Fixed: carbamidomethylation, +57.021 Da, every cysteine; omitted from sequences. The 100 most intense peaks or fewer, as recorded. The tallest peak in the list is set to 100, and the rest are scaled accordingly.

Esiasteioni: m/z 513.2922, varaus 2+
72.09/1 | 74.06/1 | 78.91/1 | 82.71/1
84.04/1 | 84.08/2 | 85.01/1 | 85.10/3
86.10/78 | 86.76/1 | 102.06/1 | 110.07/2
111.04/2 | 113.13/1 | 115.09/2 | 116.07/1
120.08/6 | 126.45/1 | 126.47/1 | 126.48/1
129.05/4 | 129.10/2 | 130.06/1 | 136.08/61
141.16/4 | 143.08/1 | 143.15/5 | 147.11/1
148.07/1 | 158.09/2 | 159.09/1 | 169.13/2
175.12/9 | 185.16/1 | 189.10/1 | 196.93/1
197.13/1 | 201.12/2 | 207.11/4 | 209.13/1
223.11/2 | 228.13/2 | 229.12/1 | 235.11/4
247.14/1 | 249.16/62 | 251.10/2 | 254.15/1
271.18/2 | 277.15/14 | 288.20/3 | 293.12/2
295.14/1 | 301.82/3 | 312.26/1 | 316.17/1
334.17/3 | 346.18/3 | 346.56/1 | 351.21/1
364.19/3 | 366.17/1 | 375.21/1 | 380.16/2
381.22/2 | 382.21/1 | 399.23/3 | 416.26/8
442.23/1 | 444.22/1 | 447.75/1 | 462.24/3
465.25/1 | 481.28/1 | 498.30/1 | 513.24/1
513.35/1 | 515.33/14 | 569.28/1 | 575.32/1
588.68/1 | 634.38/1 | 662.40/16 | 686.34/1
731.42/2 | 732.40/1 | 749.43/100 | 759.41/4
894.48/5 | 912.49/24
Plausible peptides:
1. IYSFVQIR, probability 0.99
Mods: none
Molecular formula: C49H76N12O12
Theoretical neutral mass: 1024.5706 Da
Mass error: -0.7 ppm
Cleavages seen: 7 of 7
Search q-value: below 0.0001
From protein: Uncharacterized protein (SMACR_04020, A0A8S8ZQE1)
Protein positions: 443-450
Residues the ladder does not order: none
Interpreted peaks: imm. Q-NH3 at 84.04, imm. L/I at 86.10, imm. F at 120.08, imm. Y at 136.08, y1-NH3 at 158.09, y1 at 175.12, int SF-CO at 207.11, int YS-CO at 223.11, int VQ at 228.13, int SF at 235.11, int FV at 247.14, a2 at 249.16, int YS at 251.10, y2-NH3 at 271.18, b2 at 277.15, y2 at 288.20, int SFV at 334.17, b3-H2O at 346.18, b3 at 364.19, y3-NH3 at 399.23, y3 at 416.26, y7-H2O++ at 447.75, int SFVQ at 462.24, y4-NH3 at 498.30, y4 at 515.33, y5 at 662.40, y6-H2O at 731.42, y6-NH3 at 732.40, y6 at 749.43, y7-H2O at 894.48, y7 at 912.49

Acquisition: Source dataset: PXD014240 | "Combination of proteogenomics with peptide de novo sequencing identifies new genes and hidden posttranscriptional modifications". organism=Sordaria macrospora. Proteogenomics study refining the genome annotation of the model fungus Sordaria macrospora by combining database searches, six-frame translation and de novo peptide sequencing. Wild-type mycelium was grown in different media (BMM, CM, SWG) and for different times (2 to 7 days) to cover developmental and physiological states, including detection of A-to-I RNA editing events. The sample: strain: R19027 (wild type); genotype: wild type; genome: PRJNA391581; material: mycelium; time: 7 days; medium: BMM liquid medium; method: trypsin digestion, pH 8. Digestion enzyme: trypsin.